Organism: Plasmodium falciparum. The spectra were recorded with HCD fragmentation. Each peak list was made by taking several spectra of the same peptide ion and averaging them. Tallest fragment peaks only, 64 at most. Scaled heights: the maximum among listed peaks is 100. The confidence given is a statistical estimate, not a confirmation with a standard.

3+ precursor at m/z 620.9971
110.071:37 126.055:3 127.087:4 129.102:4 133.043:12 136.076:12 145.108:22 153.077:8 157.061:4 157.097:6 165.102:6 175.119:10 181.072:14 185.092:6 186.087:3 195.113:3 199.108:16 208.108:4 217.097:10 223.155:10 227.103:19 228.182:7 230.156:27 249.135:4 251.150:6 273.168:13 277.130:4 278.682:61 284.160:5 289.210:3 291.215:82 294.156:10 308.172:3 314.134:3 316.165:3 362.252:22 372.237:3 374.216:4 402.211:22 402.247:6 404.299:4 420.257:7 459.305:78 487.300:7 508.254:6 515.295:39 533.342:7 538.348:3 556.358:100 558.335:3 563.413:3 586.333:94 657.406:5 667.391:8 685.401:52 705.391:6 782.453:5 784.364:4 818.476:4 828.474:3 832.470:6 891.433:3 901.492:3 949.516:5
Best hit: (itraq4)-QELAVFC(cam)SPEPPAK(itraq4)
How sure: 0.99
Molecular formula: C78[13C]6H133N19[15N]2O24S; Monoisotopic mass: 1859.9695 Da; Matched intensity: 75%; Cleavages seen: 11 of 13; Order not shown by the fragments: C7-S8, P9-E10
Fragment matches:
m/z 133.043: imm. C(cam)
m/z 145.108: whole tag
m/z 157.097: int. SP-CO
m/z 185.092: int. SP
m/z 195.113: int. PP
m/z 199.108: int. PE-CO
m/z 227.103: int. PE
m/z 230.156: y3++
m/z 273.168: b1
m/z 278.682: y4++
m/z 291.215: y1
m/z 314.134: int. SPE
m/z 362.252: y2
m/z 374.216: a2
m/z 402.211: b2
m/z 459.305: y3
m/z 487.300: a3
m/z 515.295: b3
m/z 538.348: y4-H2O
m/z 556.358: y4
m/z 558.335: a4
m/z 586.333: b4
m/z 657.406: a5
m/z 667.391: b5-H2O
m/z 685.401: b5
m/z 782.453: y6
m/z 832.470: b6